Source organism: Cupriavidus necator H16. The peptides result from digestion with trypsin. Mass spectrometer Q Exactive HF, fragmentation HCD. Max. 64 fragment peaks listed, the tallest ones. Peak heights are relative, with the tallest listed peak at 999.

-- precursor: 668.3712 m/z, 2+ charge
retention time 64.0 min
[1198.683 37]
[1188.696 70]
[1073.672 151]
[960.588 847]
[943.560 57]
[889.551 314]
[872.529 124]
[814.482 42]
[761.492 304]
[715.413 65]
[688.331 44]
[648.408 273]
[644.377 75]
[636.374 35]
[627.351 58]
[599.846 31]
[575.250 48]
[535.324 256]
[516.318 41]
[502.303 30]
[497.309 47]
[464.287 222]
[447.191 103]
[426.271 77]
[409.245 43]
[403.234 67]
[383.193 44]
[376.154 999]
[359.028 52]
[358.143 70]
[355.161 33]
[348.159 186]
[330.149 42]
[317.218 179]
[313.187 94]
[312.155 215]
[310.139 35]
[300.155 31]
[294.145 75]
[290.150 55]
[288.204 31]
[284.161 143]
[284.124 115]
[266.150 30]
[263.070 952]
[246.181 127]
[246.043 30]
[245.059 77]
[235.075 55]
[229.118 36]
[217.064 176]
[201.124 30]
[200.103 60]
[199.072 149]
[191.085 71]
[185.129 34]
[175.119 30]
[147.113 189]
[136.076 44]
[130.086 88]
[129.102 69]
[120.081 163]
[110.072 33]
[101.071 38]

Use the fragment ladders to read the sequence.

Precursor: m/z 668.3712; charge: 2+; neutral mass: 1334.728 Da.

From a start of water plus a proton (19.018), the y ions read from the C-terminal end:
y1 147.113: +128.095 = K
y2 246.181: +99.068 = V
y3 317.218: +71.037 = A
y4 464.287: +147.069 = F
y5 535.324: +71.037 = A
y6 648.408: +113.084 = L/I
y7 761.492: +113.084 = L/I
y8 889.551: +128.059 = Q
y9 960.588: +71.037 = A
y10 1073.672: +113.084 = L/I
y11 1188.696: +115.024 = D
From the end of the y ladder to the whole peptide (MH+): 147.04 = M(+15.99)

b-ion ladder, read starting at the N-terminus, from a single proton (1.007):
b2 263.070: +262.063 = perhaps D + M(+15.99), or M + M (order unknown)
b3 376.154: +113.084 = L/I
b4 447.191: +71.037 = A
b5 575.250: +128.059 = Q
b6 688.331: +113.081 = L/I

The peptide that matches is M(+15.99)DIAQLLAFAVK, with a calculated mass of 1334.727 Da. Note that the steps do not separate L from I.

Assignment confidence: 0.99
Annotation:
m/z 147.113: y1
m/z 246.181: y2
m/z 317.218: y3
m/z 464.287: y4
m/z 535.324: y5
m/z 648.408: y6
m/z 761.492: y7
m/z 889.551: y8
m/z 960.588: y9
m/z 1073.672: y10
m/z 1188.696: y11
m/z 263.070: b2
m/z 376.154: b3
m/z 447.191: b4
m/z 575.250: b5
m/z 688.331: b6
m/z 129.102: y1-H2O
m/z 130.086: y1-NH3
m/z 872.529: y8-NH3
m/z 943.560: y9-NH3
m/z 199.072: b2-CH4SO
m/z 245.059: b2-H2O
m/z 312.155: b3-CH4SO
m/z 358.143: b3-H2O
m/z 383.193: b4-CH4SO
m/z 235.075: a2
m/z 348.159: a3
m/z 636.374: parent-CH4SO 2+
m/z 185.129: internal IA
m/z 200.103: internal AQ
m/z 201.124: internal DI-CO
m/z 229.118: internal DI
m/z 290.150: internal AFA
m/z 300.155: internal DIA
m/z 313.187: internal IAQ
m/z 403.234: internal LAFA
m/z 426.271: internal IAQL
m/z 101.071: imm Q
m/z 120.081: imm F